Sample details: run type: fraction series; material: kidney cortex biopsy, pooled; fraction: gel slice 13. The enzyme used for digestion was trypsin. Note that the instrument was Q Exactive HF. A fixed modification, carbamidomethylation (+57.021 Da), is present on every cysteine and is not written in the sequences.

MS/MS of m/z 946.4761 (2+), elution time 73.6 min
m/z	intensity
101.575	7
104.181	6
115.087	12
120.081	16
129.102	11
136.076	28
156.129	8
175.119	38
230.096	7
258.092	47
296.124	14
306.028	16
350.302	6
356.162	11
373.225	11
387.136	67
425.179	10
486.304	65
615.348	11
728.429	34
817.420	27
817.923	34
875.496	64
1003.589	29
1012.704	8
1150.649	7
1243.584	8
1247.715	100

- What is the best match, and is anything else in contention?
  - (pyro)-QFPCEPFKFLEPTLR: 99%

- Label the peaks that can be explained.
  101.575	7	unknown
104.181	6	unknown
115.087	12	unknown
120.081	16	immonium F
129.102	11	unknown
136.076	28	unknown
156.129	8	unknown
175.119	38	y1
230.096	7	PC-CO internal
258.092	47	PC internal
296.124	14	unknown
306.028	16	unknown
350.302	6	unknown
356.162	11	b3
373.225	11	PFK internal
387.136	67	PCE internal
425.179	10	unknown
486.304	65	y4
615.348	11	y5
728.429	34	y6
817.420	27	y13²⁺
817.923	34	y13²⁺ M+1
875.496	64	y7
1003.589	29	y8
1012.704	8	unknown
1150.649	7	y9
1243.584	8	unknown
1247.715	100	y10

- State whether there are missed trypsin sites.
  1 in total, after K8.

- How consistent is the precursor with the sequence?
  theoretical_mz=946.4742; error=+2.0 ppm.